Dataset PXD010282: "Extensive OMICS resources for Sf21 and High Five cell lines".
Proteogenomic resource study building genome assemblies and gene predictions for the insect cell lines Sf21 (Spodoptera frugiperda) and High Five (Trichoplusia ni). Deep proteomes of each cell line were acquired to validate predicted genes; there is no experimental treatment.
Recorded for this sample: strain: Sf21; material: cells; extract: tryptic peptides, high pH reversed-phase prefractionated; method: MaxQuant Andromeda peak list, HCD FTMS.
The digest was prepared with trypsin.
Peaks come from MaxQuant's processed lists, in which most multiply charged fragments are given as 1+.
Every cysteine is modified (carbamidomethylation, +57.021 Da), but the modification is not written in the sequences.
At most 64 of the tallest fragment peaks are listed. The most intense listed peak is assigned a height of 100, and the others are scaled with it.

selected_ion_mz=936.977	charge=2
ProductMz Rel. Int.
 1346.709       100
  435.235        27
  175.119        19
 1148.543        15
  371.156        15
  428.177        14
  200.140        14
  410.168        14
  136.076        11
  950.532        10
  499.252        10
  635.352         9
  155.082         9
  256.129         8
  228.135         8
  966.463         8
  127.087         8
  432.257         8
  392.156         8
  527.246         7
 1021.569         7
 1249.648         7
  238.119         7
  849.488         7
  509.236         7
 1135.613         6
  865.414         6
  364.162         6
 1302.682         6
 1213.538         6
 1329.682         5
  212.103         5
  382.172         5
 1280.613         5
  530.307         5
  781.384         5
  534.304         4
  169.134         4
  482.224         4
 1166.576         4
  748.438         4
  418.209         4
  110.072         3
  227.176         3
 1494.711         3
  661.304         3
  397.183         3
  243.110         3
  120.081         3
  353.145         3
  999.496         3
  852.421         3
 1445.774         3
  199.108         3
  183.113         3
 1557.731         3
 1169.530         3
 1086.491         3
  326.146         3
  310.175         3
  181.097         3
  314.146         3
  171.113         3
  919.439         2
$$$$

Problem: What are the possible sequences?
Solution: GPTGDVPNNATTITVPYR
Estimated probability: 0.98
Other possibilities: -

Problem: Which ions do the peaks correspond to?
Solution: 175.12 [y1] | 435.24 [y3] | 534.30 [y4] | 635.35 [y5] | 748.44 [y6] | 849.49 [y7] | 950.53 [y8] | 1021.57 [y9] | 1135.61 [y10] | 1249.65 [y11] | 1346.71 [y12] | 1445.77 [y13] | 155.08 [b2] | 256.13 [b3] | 428.18 [b5] | 527.25 [b6] | 418.21 [y3-NH3] | 1329.68 [y12-NH3] | 238.12 [b3-H2O] | 410.17 [b5-H2O] | 509.24 [b6-H2O] | 127.09 [a2] | 228.14 [a3] | 499.25 [a6] | 171.11 [PT-CO internal] | 181.10 [PT-H2O internal] | 199.11 [PT internal] | 212.10 [PN internal] | 326.15 [PNN internal] | 371.16 [PTGD internal] | 397.18 [PNNA internal] | 136.08 [Y immonium]

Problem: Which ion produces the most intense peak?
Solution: Identity of m/z 1346.709: y12 - the last 12 residues (PNNATTITVPYR), charge 1+.

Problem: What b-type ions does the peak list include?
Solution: b2, b3, b5 and b6.